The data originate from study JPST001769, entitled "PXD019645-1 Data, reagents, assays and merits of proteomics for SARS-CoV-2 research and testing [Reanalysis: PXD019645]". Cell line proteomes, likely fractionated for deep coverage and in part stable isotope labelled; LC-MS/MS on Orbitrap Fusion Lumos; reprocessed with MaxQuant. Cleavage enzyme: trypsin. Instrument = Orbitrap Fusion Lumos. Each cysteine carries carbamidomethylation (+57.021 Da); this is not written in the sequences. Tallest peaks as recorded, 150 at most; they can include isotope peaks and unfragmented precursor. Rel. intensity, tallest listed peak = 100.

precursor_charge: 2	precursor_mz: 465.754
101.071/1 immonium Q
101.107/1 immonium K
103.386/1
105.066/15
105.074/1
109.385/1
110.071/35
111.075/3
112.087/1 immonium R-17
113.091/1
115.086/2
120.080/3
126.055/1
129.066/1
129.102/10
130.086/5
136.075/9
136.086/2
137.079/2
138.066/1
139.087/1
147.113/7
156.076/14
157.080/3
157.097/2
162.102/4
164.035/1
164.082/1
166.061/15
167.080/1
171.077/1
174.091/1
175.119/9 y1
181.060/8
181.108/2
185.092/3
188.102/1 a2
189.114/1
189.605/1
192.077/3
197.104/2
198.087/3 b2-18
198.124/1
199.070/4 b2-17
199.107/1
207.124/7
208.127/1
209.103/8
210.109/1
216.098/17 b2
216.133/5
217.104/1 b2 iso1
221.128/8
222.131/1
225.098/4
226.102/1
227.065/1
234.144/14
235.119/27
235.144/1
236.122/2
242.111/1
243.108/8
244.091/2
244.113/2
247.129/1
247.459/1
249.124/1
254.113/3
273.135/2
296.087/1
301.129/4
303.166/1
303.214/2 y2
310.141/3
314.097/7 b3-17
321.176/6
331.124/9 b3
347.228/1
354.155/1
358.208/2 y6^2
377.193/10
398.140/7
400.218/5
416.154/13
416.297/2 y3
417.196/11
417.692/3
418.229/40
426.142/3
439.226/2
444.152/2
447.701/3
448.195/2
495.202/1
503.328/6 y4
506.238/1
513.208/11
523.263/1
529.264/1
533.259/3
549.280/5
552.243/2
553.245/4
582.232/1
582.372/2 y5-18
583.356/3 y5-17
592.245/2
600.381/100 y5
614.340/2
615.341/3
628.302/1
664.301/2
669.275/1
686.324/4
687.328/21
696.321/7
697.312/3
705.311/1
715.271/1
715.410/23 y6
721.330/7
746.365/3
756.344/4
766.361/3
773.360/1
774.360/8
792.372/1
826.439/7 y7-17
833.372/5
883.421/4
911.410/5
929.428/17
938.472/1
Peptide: SQDPSLKR
Estimated confidence: 99%
PTMs: none | Formula: C38H67N13O14 | Residues whose order the peaks leave open: S1-Q2